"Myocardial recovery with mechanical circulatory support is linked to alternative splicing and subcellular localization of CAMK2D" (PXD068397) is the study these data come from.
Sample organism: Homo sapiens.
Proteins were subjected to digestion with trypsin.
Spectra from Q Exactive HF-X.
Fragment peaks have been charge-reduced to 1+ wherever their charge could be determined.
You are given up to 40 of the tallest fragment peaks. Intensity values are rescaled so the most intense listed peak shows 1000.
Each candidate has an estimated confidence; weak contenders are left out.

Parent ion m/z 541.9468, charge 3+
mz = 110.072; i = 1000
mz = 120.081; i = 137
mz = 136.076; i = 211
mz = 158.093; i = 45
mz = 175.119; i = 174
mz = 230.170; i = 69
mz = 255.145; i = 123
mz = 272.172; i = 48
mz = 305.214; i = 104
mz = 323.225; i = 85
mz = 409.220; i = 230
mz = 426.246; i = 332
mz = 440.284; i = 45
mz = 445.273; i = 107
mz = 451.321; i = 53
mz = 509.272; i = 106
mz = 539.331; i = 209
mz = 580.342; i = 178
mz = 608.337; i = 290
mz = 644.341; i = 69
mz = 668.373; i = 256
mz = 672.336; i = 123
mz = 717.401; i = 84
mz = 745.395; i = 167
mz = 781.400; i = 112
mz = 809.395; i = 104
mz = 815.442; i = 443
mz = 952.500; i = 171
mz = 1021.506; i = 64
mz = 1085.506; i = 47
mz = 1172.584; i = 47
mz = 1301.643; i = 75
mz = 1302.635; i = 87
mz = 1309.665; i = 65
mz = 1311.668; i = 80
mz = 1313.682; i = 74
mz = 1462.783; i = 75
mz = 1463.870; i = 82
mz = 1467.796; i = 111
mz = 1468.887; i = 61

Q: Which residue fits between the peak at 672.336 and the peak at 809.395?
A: Gap: 137.059 | Match: histidine (H) | Residue mass: 137.059

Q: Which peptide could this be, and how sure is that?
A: [+304.2071]-M[+15.9949]GYHFELPGPR
Chance of being right: 99%

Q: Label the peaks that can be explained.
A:
175.119 y1+
272.172 y2+
426.246 y4+
539.331 y5+
668.373 y6+
815.442 y7+
952.500 y8+
1172.584 y10+
509.272 b2+
672.336 b3+
809.395 b4+
1085.506 b6+
158.093 y1-NH3+
255.145 y2-NH3+
409.220 y4-NH3+
445.273 b2-CH4SO+
608.337 b3-CH4SO+
745.395 b4-CH4SO+
1021.506 b6-CH4SO+
644.341 a3+
781.400 a4+
110.072 immonium H
120.081 immonium F
136.076 immonium Y
305.214 cleaved tag